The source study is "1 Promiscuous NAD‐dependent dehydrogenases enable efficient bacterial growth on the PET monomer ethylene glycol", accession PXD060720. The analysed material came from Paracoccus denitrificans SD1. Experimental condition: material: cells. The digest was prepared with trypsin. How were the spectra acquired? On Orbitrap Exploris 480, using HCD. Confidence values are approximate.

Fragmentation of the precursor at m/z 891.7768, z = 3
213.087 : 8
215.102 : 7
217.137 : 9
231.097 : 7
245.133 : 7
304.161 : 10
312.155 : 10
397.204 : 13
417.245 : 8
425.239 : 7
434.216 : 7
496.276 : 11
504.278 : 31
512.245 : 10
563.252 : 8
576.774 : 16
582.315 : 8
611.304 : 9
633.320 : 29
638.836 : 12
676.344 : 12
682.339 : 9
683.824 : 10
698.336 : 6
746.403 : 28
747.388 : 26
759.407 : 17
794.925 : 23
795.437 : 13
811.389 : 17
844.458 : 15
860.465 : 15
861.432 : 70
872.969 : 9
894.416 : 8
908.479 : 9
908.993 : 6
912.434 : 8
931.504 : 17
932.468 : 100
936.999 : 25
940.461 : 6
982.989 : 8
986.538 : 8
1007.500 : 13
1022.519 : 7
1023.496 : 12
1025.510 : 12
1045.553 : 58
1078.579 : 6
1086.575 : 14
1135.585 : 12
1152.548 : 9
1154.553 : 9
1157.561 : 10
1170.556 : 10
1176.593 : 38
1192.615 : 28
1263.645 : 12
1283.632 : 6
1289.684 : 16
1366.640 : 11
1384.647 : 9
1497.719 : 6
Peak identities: y8 = 932.468, y7 = 861.432, y9 = 1045.553, y10 = 1176.593, y4 = 504.278, y5 = 633.320, y6 = 746.403, b8 = 811.389, y11 = 1289.684, b10-H2O = 1007.500, y18-NH3 2+ = 1023.496, b10 = 1025.510, b5 = 496.276, b13-H2O = 1366.640, y2 = 304.161, b3 = 312.155, b11 = 1154.553, b13 = 1384.647, int(LM-CO) = 217.137, b7 = 682.339, b6 = 611.304, b9 = 912.434, int(DP) = 213.087, y3 = 417.245, b9-H2O = 894.416, int(ET) = 231.097, b2 = 215.102, int(LM) = 245.133, b4 = 425.239, b14 = 1497.719
Peptide call: VDPIADAETIETELMIADLESIER [99%]
Error: -0.6 ppm
Bond coverage: 20 of 23
Protein's organism: Paracoccus denitrificans
Observed mass: 2672.309 Da
Residues the ladder does not order: V1-D2, T12-E13, E23-R24